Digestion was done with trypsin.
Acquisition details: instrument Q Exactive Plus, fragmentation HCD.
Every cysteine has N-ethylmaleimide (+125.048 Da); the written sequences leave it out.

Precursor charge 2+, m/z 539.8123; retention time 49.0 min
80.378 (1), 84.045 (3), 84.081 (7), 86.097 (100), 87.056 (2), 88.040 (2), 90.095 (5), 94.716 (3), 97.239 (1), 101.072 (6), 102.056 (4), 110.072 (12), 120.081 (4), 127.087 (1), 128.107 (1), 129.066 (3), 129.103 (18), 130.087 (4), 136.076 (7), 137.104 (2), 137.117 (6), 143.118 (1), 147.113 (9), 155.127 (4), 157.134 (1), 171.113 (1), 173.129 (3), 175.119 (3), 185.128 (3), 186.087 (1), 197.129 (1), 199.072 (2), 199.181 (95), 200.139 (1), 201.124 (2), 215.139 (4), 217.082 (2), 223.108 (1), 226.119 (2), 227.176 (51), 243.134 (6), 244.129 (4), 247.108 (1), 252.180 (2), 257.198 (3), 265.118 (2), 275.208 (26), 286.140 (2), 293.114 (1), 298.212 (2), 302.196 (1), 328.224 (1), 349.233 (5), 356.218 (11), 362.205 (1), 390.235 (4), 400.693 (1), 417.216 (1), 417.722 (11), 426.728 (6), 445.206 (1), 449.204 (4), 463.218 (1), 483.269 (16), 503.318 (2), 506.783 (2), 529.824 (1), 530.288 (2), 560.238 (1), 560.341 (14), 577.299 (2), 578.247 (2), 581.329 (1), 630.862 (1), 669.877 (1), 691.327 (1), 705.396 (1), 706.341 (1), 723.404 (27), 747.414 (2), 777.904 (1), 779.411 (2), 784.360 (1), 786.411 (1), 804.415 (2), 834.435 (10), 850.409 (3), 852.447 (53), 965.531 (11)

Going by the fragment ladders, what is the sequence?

The precursor, m/z 539.8123 with charge state 2+, has neutral mass 1077.610 Da.

The y-ion series, read from the C-terminus, with a start of 19.018 (water plus a proton):
y1 147.113: +128.095 = K
y2 275.208: +128.095 = K
y3 390.235: +115.027 = D
y4 503.318: +113.083 = L/I
y5 560.341: +57.023 = G
y6 723.404: +163.063 = Y
y7 852.447: +129.043 = E
y8 965.531: +113.084 = L/I
From the last y ion to the intact peptide (MH+): 113.09 = L/I

Starting from a proton (1.007), the b series reads from the N-terminus:
b2 227.176: +226.169 = tentatively L/I + L/I
b3 356.218: +129.042 = E
b? 804.415: +448.197 = an unread stretch
Step from the last b ion to MH+ less water: 256.19 = tentatively K + K

For the matched peptide, LLEYGLDKK, the calculated mass is 1077.607 Da. Caveat: nothing in these steps tells L from I.

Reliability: 0.99
Assignments:
imm(E-H2O)	84.05
imm(K-NH3)	84.08
imm(L/I)	86.10
imm(D)	88.04
imm(E)	102.06
y1-H2O	129.10
y1-NH3	130.09
imm(Y)	136.08
int GL-CO	143.12
y1	147.11
int GL	171.11
a2	199.18
int LE-CO	215.14
b2	227.18
int LE	243.13
int DK	244.13
y2-H2O	257.20
int EY-CO	265.12
y2	275.21
int GLD	286.14
int EY	293.11
a3	328.22
b3	356.22
y6 2+	362.21
y3	390.24
y7-H2O 2+	417.72
y7 2+	426.73
int YGLD	449.20
int LEYG	463.22
y8 2+	483.27
y4	503.32
y5	560.34
y6-H2O	705.40
y6	723.40
b7-H2O	786.41
b7	804.42
y7-H2O	834.44
y7	852.45
y8	965.53